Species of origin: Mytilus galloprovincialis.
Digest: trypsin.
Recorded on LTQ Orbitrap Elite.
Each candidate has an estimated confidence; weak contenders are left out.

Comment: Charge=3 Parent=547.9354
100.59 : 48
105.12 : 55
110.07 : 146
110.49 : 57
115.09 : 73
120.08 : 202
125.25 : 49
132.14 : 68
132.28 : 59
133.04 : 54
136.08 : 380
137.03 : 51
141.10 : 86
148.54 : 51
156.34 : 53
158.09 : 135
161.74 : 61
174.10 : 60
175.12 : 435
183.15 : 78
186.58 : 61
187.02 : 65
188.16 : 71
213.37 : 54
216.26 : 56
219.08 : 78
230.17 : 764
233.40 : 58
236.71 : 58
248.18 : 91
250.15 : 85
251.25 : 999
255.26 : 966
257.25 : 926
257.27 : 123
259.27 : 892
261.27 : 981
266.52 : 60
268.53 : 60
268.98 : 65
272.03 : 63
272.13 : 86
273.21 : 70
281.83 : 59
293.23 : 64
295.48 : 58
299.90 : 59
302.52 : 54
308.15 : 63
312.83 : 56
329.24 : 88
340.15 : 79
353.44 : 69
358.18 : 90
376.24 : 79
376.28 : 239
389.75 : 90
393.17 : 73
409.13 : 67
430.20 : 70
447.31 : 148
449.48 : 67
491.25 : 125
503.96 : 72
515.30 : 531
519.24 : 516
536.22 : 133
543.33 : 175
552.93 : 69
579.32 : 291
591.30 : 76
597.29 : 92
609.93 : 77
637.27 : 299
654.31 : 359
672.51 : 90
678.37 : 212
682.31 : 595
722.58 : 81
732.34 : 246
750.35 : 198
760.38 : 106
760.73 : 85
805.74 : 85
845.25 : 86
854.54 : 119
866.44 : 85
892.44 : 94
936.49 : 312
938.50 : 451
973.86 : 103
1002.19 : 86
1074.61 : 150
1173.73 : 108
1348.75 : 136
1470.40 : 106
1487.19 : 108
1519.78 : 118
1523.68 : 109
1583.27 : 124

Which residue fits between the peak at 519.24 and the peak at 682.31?
A difference of 163.07 is observed; it matches tyrosine (Y), residue mass 163.06.

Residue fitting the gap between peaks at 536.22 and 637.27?
The separation is 101.05, consistent with threonine (T) at residue mass 101.05.

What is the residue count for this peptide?
Number of residues: 11.

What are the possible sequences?
- [TMT6plex]-EC[Carbamidomethyl]YPLLTC[Carbamidomethyl]SNR (high, 99%)

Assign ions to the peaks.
{"immonium C(cam)": 133.04, "immonium Y": 136.08, "y1-NH3": 158.09, "y1": 175.12, "intact tag": 230.17, "y2-NH3": 272.13, "y3-H2O": 358.18, "a2": 491.25, "b2": 519.24, "y4": 536.22, "y5": 637.27, "a3": 654.31, "b3": 682.31, "y6-H2O": 732.34, "y6": 750.35, "b5": 892.44}

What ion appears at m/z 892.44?
The peak at m/z 892.44 belongs to b5, i.e. the first 5 residues (ECYPL), charge 1+.